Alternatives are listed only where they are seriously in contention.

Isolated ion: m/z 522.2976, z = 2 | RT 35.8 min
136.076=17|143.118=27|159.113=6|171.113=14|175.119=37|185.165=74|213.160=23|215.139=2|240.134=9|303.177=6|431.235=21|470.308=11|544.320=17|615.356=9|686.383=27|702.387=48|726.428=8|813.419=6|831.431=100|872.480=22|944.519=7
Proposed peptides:
  VIESAIANAR | 0.50
  VLESAIANAR | 0.50
These differ only by I and L, which have the same mass.
Assigned peaks (best match): 175.119: y1, 431.235: y4, 544.320: y5, 615.356: y6, 702.387: y7, 831.431: y8, 944.519: y9, 213.160: b2, 813.419: y8-H2O, 185.165: a2

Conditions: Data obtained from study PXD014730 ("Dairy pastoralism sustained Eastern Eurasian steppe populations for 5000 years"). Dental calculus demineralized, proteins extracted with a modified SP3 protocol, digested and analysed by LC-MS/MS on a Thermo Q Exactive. Protease: trypsin. Source instrument: Q Exactive.